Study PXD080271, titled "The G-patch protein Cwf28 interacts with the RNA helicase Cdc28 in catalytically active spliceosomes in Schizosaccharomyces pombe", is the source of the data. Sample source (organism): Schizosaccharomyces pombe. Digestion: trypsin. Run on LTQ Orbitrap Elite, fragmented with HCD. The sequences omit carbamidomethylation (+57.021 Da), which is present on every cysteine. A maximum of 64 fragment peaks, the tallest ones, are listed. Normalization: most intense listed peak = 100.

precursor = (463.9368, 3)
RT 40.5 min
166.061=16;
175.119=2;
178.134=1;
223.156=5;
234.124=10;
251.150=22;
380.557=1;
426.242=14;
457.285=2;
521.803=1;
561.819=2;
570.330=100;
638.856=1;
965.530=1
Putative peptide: IHPEQVELLRR, probability 99%
Modified residues: none
Molecular formula: C61H104N20O17
Monoisotopic mass: 1388.7888 Da
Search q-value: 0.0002
From protein: Elongator complex protein 3 (elp3, O14023)
Location: 412-422
Taxon: Schizosaccharomyces pombe
Neutral mass: 1388.789 Da
Order taken from the database: Q5-R10
Fragment ions:
175.12 → y1
223.16 → a2
251.15 → b2
380.56 → y9³⁺
426.24 → y10³⁺
457.29 → y7²⁺
521.80 → y8²⁺
561.82 → y9-NH3²⁺
570.33 → y9²⁺
638.86 → y10²⁺